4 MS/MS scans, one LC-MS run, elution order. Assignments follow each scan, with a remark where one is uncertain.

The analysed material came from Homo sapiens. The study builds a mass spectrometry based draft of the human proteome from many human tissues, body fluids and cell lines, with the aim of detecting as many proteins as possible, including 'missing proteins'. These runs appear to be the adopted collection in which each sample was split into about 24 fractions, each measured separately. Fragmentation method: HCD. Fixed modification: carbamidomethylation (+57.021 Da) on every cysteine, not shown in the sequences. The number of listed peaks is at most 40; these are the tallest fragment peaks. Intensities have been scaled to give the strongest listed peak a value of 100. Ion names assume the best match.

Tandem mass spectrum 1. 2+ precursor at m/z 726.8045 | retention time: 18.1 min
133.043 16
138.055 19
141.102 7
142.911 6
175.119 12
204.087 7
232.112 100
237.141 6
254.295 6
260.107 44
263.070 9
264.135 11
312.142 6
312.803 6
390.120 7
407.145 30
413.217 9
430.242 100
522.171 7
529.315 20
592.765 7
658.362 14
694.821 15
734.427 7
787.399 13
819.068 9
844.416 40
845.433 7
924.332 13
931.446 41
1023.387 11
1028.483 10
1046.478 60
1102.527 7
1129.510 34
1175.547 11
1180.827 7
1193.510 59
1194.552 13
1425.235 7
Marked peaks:
175.119,y1 +R
430.242,y4 +PGT
529.315,y5 +V
658.362,y6 +E
787.399,y7 +E
844.416,y8 +G
931.446,y9 +S
1046.478,y10 +D
1193.510,y11 +M[+15.9949]
260.107,b2 +CV
407.145,b3 +M[+15.9949]
522.171,b4 +D
1023.387,b9
413.217,y4-NH3
1028.483,y10-H2O
1129.510,y11-CH4SO
133.043,a1
232.112,a2
263.070,internal M[+15.9949]D
Hits:
1) CVM[+15.9949]DSGEEVPGTR (99%)
Calculated monoisotopic mass: 1451.6021 Da; Matched intensity: 77%; Bond coverage: 9 of 12; Organism: Homo sapiens; Precursor neutral mass: 1451.594 Da

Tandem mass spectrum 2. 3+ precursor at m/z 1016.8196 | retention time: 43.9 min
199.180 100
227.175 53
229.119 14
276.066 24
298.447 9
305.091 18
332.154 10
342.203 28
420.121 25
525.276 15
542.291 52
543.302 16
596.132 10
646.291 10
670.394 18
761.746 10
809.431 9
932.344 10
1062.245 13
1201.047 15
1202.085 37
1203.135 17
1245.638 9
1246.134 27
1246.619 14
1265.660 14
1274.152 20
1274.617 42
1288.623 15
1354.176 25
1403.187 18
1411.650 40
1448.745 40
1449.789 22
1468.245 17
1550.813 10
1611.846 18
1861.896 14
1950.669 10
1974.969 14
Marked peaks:
332.154,y3 +AQN
542.291,y5 +PI
670.394,y6 +K
1448.745,y12
1202.085,y20(2+)
1411.650,y24(2+)
227.175,b2 +IL
342.203,b3 +D
646.291,b6 +CGS
525.276,y5-NH3
199.180,a2
229.119,internal LD
276.066,internal DC
305.091,internal CGS
420.121,internal DCGS
Hits:
1) ILDCGSPDIEVHTYPFGWYQKPIAQN (90%)
Calculated monoisotopic mass: 3047.4487 Da; Matched intensity: 55%; Bond coverage: 7 of 25; Organism: Homo sapiens; Precursor neutral mass: 3047.437 Da

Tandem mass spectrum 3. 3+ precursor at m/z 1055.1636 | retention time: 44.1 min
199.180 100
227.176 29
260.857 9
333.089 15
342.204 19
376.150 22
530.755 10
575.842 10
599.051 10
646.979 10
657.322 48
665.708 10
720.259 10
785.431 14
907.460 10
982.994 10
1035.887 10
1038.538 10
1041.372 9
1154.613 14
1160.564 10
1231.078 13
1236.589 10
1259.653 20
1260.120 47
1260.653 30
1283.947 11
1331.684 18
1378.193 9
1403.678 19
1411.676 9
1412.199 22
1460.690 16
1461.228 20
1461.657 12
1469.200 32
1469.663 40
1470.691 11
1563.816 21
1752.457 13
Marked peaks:
376.150,y3 +QN[+0.9840]N
657.322,y6 +PIA
227.176,b2 +IL
342.204,b3 +D
199.180,a2
333.089,internal DCG
Hits:
1) ILDCGSPDIEVHTYPFGWYQKPIAQN[+0.9840]N (45%)
2) ILDCGSPDIEVHTYPFGWYQKPIAQ[+0.9840]NN (10%)
3) ILDCGSPDIEVHTYPFGWYQKPIAQNN[+0.9840] (5%)
The peaks do not settle the modification site.
Precursor neutral mass: 3162.469 Da

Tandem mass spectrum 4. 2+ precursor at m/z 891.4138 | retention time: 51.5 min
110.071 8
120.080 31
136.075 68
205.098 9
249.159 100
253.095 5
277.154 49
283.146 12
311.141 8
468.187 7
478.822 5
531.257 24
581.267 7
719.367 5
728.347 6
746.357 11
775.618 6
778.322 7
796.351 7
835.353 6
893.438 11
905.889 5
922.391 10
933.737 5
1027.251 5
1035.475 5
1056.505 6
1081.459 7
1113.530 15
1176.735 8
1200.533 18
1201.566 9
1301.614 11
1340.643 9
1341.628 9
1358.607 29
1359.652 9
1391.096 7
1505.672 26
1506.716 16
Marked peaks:
531.257,y4
1200.533,y10
1358.607,y12 +GT
1505.672,y13 +F
277.154,b2 +LY
249.159,a2
205.098,internal FG
253.095,internal HD
283.146,internal YF-CO
311.141,internal YF
468.187,internal SQHD
110.071,imm(H)
120.080,imm(F)
136.075,imm(Y)
Hits:
1) LYFGTSGYFSQHDLF (90%)
Calculated monoisotopic mass: 1780.8097 Da; Matched intensity: 66%; Bond coverage: 4 of 14; Organism: Homo sapiens; Precursor neutral mass: 1780.813 Da